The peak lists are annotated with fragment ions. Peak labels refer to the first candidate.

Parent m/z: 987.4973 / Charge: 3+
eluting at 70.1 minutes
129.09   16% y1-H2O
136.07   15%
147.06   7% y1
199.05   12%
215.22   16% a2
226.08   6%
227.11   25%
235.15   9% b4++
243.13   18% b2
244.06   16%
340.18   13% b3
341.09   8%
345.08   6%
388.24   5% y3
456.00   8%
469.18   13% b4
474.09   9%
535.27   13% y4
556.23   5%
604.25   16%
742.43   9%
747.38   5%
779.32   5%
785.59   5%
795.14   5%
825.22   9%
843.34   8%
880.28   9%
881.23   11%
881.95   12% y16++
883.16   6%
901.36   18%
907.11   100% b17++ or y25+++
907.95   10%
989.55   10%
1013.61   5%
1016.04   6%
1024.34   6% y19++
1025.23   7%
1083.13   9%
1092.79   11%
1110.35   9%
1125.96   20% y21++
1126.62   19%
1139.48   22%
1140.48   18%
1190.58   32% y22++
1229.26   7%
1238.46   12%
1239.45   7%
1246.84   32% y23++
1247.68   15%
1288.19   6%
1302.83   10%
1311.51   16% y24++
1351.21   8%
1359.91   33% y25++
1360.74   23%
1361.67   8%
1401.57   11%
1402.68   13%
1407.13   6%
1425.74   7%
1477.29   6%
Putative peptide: IEPELESDATITSHDSSTNGLIDFIKK (confidence 90%)
Molecular formula: C128H206N32O48
Precursor mass error: +1.3 ppm
Matched intensity: 43%
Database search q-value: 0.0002
Protein match: Glucose-6-phosphate isomerase (gpi.L, A0A1L8GL32)

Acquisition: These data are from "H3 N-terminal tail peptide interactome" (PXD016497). Sample from Xenopus laevis. Sample conditions: material: egg extract; extract: biotinylated H3.3 N-terminal tail peptide pull-down, streptavidin beads. Protease: trypsin. The spectra come from Orbitrap Fusion, and fragmentation was by HCD. MS2 resolution: low (0.5 m/z tolerance).